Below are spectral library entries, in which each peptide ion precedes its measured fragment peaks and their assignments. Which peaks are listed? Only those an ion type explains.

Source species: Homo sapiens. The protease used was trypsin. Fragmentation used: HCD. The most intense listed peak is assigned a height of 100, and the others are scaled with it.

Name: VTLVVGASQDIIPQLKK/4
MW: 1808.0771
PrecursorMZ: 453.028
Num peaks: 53
129.066 6 int(GA)
129.102 21 y(1)-H2O
130.086 6 y(1)-NH3
147.113 10 y(1)
157.097 4 int(VG)
171.149 7 int(VV-CO)
173.129 15 a(2)
183.113 14 b(2)-H2O
183.149 3 int(IP-CO)
185.165 16 int(LV-CO)
187.144 18 int(TL-CO)
197.129 3 int(TL-H2O)
198.088 7 int(SQ-H2O)
198.122 2 int(PQ-CO)
199.145 4 int(VV)
199.180 6 int(II-CO)
201.123 36 b(2)
211.144 3 int(IP)
213.160 8 int(LV)
215.139 14 int(TL)
216.097 14 int(SQ)
226.119 27 int(PQ)
227.176 2 int(II)
228.135 3 int(VGA)
229.118 13 int(DI)
242.186 8 int(LK)
256.166 3 int(VVG)
275.208 9 y(2)
296.197 37 b(3)-H2O
307.205 4 y(5)^2
313.115 2 int(SQD-H2O)
314.208 19 b(3)
331.125 15 int(SQD)
339.203 21 int(IPQ)
357.175 4 int(QDI)
385.283 9 a(4)
388.292 11 y(3)
395.266 4 b(4)-H2O
413.276 15 b(4)
444.210 4 int(SQDI)
467.297 11 int(PQLK)
499.327 3 y(4)-NH3
516.351 4 y(4)
532.829 2 y(9)-H2O^2
533.323 2 y(9)-NH3^2
551.357 3 b(6)-H2O
569.367 3 b(6)
585.351 2 y(10)^2
613.404 100 y(5)
726.488 21 y(6)
839.572 7 y(7)
954.601 12 y(8)
1065.627 2 y(9)-NH3
Certainty: very high

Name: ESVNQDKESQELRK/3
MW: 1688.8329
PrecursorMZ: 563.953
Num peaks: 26
129.103 30 y(1)-H2O
147.114 5 y(1)
189.087 11 a(2)
199.072 31 b(2)-H2O
214.119 6 int(VN)
217.081 14 b(2)
244.130 6 int(DK)
298.141 12 b(3)-H2O
328.693 6 y(5)-NH3^2
380.719 12 y(6)^2
416.298 32 y(3)
491.931 10 y(12)^3
545.341 42 y(4)
557.953 88 precursor-H2O^3
566.805 35 y(9)^2
621.823 26 y(10)-H2O^2
622.321 38 y(10)-NH3^2
630.828 16 y(10)^2
673.404 12 y(5)
678.851 11 y(11)-H2O^2
679.345 70 y(11)-NH3^2
687.852 100 y(11)^2
737.392 38 y(12)^2
760.438 31 y(6)
780.908 12 y(13)^2
889.479 15 y(7)
Certainty: very high

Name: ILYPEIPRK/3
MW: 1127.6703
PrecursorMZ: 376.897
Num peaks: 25
84.045 2 Imm-E-H2O
84.081 8 Imm-K-NH3
86.097 100 Imm-L/I
102.056 3 Imm-E
129.102 12 y(1)-H2O
130.086 4 y(1)-NH3
136.076 25 Imm-Y
147.113 7 y(1)
199.108 5 int(PE-CO)
199.181 14 a(2)
215.139 4 int(EI-CO)
227.103 11 int(PE)
227.175 5 b(2)
233.129 2 int(YP-CO)
243.134 3 int(EI)
254.161 1 int(PR)
261.123 2 int(YP)
340.187 2 int(PEI)
370.227 8 y(6)^2
383.241 2 y(3)-NH3
390.167 1 int(YPE)
400.267 14 y(3)
513.353 10 y(4)
642.394 11 y(5)
739.447 15 y(6)
Certainty: very high

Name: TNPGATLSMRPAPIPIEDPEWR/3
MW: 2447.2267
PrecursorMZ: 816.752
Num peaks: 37
175.119 9 y(1)
183.150 12 int(PI-CO)
199.072 4 b(2)-NH3
199.108 7 int(PE-CO)
211.145 7 int(PI)
216.098 23 b(2)
226.119 12 int(PGA)
227.103 9 int(PE)
296.125 5 b(3)-NH3
327.169 6 int(PGAT)
344.172 4 y(2)-NH3
353.146 5 b(4)-NH3
361.198 28 y(2)
424.184 3 b(5)-NH3
440.250 2 int(PGATL)
455.215 10 int(PIED)
521.256 27 y(8)^2
587.295 100 y(4)
702.313 9 y(5)
745.055 21 y(20)^3
811.073 3 precursor-NH3^3
831.368 16 y(6)
853.940 6 y(14)^2
854.436 7 y(14)^2 iso1
897.458 20 y(15)^2
944.448 9 y(7)
945.482 6 y(16)-NH3^2
953.997 18 y(16)^2
1004.524 23 y(17)^2
1040.041 13 y(18)^2
1041.501 51 y(8)
1068.553 23 y(19)^2
1108.070 3 y(20)-H2O^2
1117.076 50 y(20)^2
1251.648 4 y(10)
1407.748 5 b(14)
1419.715 5 y(12)
Certainty: very high